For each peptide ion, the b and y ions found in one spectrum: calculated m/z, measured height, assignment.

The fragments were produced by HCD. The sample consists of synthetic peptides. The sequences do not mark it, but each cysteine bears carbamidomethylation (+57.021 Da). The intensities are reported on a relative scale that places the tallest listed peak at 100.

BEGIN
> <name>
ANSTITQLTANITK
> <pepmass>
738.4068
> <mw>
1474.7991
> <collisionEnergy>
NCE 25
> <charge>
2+
147.113   6 y1, 186.087   19 b2, 248.160   19 y2, 273.119   10 b3, 361.245   7 y3, 374.167   11 b4
475.287   13 y4, 487.251   13 b5, 495.285   2 y9^2+, 546.325   17 y5, 551.827   3 y10^2+, 588.299   4 b6
602.351   2 y11^2+, 645.867   4 y12^2+, 647.372   38 y6, 702.888   2 y13^2+, 716.357   4 b7, 760.456   32 y7
829.441   5 b8, 888.515   26 y8, 930.489   2 b9, 989.563   100 y9, 1102.647   22 y10, 1115.569   2 b11
1203.694   11 y11, 1228.653   4 b12, 1290.726   11 y12
END

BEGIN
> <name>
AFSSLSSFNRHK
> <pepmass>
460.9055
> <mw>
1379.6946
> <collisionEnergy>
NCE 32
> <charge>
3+
147.113   34 y1, 219.113   26 b2, 284.172   15 y2, 306.145   5 b3, 394.712   8 y6^2+, 438.228   29 y7^2+
440.273   5 y3, 494.770   36 y8^2+, 538.286   35 y9^2+, 554.316   16 y4, 581.802   100 y10^2+, 655.336   11 y11^2+
701.384   20 y5, 788.416   39 y6, 875.448   65 y7, 988.532   12 y8, 1075.564   4 y9
END

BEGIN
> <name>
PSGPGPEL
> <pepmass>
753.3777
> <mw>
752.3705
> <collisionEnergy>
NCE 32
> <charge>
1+
185.092   2 b2, 242.114   7 b3, 261.145   3 y2, 339.166   4 b4, 358.197   48 y3, 396.188   15 b5
415.219   18 y4, 493.241   3 b6, 512.271   100 y5, 569.293   58 y6, 622.283   13 b7, 656.325   14 y7
END

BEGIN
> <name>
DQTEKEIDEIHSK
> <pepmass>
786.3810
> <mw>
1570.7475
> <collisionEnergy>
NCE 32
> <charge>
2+
147.113   19 y1, 234.145   53 y2, 244.093   100 b2, 345.140   30 b3, 371.204   94 y3, 474.183   16 b4
484.288   31 y4, 544.741   4 b9^2+, 549.793   18 y9^2+, 613.330   41 y5, 614.314   16 y10^2+, 664.838   53 y11^2+
669.812   28 b11^2+, 713.328   36 b12^2+, 728.357   73 y6, 728.868   52 y12^2+, 731.321   29 b6, 841.441   42 y7
844.405   23 b7, 959.432   27 b8, 970.484   68 y8, 1088.474   24 b9, 1098.579   49 y9, 1201.558   36 b10
1227.622   23 y10, 1328.669   32 y11, 1338.617   13 b11
END

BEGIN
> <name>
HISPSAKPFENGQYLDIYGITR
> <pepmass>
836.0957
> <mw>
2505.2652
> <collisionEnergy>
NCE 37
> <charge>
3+
175.119   17 y1, 251.150   100 b2, 276.167   9 y2, 297.156   8 b6^2+, 338.182   20 b3, 389.251   2 y3
409.730   1 b8^2+, 435.235   2 b4, 446.272   19 y4, 522.267   3 b5, 547.785   2 b10^2+, 593.304   10 b6
609.336   25 y5, 633.317   2 b12^2+, 697.347   2 b13^2+, 721.399   7 b7, 722.420   74 y6, 837.446   35 y7
892.934   1 b16^2+, 893.444   4 y15^2+, 949.476   3 b17^2+, 950.531   28 y8, 957.491   3 y16^2+, 965.520   1 b9
1085.052   2 y19^2+, 1113.594   28 y9, 1128.568   1 y20^2+, 1241.652   6 y10, 1298.674   16 y11, 1412.717   15 y12
1541.759   7 y13, 1688.828   4 y14, 1785.881   31 y15
END

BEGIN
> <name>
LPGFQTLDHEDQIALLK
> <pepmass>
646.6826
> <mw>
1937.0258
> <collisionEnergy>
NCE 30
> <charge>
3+
147.113   61 y1, 187.144   3 y3^2+, 211.144   39 b2, 260.197   45 y2, 373.281   23 y3, 444.318   26 y4
505.259   6 b9^2+, 533.798   23 y9^2+, 591.312   6 y10^2+, 627.293   10 b11^2+, 647.854   6 y11^2+, 685.461   6 y6
691.323   61 b12^2+, 698.378   23 y12^2+, 747.865   6 b13^2+, 762.407   16 y13^2+, 783.383   19 b14^2+, 800.488   29 y7
835.941   19 y14^2+, 839.925   6 b15^2+, 864.452   100 y15^2+, 872.451   16 b8, 912.978   61 y16^2+, 929.530   26 y8
1066.589   19 y9, 1181.616   6 y10
END

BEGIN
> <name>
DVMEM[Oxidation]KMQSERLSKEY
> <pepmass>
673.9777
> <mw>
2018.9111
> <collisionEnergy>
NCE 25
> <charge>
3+
182.081   40 y1, 215.103   40 b2, 773.374   40 y12^2+, 837.895   40 y13^2+, 855.405   40 b14^2+, 903.415   100 y14^2+
END

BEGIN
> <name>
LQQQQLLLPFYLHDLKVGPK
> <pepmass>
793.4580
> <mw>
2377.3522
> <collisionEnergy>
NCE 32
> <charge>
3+
147.113   6 y1, 242.150   45 b2, 244.166   5 y2, 301.187   15 y3, 370.208   18 b3, 400.255   8 y4
447.264   9 y8^2+, 498.267   9 b4, 503.806   4 y9^2+, 528.350   5 y5, 585.338   7 y10^2+, 626.326   4 b5
641.434   11 y6, 658.872   5 y11^2+, 707.398   100 y12^2+, 739.410   4 b6, 756.461   12 y7, 763.940   25 y13^2+
820.482   14 y14^2+, 852.494   4 b7, 877.024   10 y15^2+, 893.520   24 y8, 941.053   5 y16^2+, 965.578   2 b8
1005.083   4 y17^2+, 1006.604   13 y9, 1069.112   3 y18^2+, 1169.668   7 y10, 1316.736   4 y11, 1413.789   35 y12
1526.873   5 y13, 1639.957   2 y14
END

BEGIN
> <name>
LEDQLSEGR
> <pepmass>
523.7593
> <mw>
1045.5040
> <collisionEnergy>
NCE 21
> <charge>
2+
175.119   1 y1, 232.140   11 y2, 243.134   66 b2, 358.161   13 b3, 361.183   9 y3, 402.696   7 y7^2+
448.215   54 y4, 467.217   5 y8^2+, 486.219   17 b4, 561.299   30 y5, 599.304   19 b5, 686.336   2 b6
689.358   14 y6, 804.385   100 y7, 815.378   3 b7, 933.427   14 y8
END